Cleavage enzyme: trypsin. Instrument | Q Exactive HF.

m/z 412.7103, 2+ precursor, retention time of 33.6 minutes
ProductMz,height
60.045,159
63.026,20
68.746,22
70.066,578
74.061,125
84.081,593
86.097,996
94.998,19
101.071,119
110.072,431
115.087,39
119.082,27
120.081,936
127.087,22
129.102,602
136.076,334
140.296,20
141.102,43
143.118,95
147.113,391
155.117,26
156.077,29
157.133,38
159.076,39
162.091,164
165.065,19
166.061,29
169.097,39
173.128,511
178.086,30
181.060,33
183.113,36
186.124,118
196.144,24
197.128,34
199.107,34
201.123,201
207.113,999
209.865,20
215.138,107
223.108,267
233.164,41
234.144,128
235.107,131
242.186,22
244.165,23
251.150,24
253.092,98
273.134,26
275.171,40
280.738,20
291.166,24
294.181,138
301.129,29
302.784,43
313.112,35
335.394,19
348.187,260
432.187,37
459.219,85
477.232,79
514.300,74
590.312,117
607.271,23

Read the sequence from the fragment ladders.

Taking the precursor at m/z 412.7103 with its charge of 2+, we get a neutral mass of 823.406 Da.

Start at 19.018 (water plus a proton) and follow the y series from the C-terminus:
y1 147.113: +128.095 = K
y2 234.144: +87.031 = S
y3 291.166: +57.022 = G
y? 590.312: +299.146 = a gap that fits L/I + W (order open)
Spacing between the final y ion and MH+: 234.10 = a gap that fits A + Y, or F + S, or H + P (order open)

b ions, from the N-terminus, starting at a proton (1.007):
b2 235.107: +234.100 = a gap that fits A + Y, or F + S, or H + P (order open)
b3 348.187: +113.080 = L/I
b4 477.232: +129.045 = E

Given the precursor mass, the b ion at 477.232 and the y ion at 291.166 break bonds that are 57.02 apart: G

Sequence with mass gaps: <gap 234.100>LEGGSK. Mass does not tell L from I, so L stands for either.

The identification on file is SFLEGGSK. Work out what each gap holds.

234.100 = SF (calculated 234.100)
Its calculated mass is 823.408 Da, and the precursor gives 823.406.

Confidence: 98%
Fragment matches: 147.113 = y1; 234.144 = y2; 291.166 = y3; 590.312 = y6; 235.107 = b2; 348.187 = b3; 477.232 = b4; 129.102 = y1-H2O; 459.219 = b4-H2O; 60.045 = a1; 207.113 = a2; 84.081 = imm(K-NH3); 86.097 = imm(L/I); 120.081 = imm(F)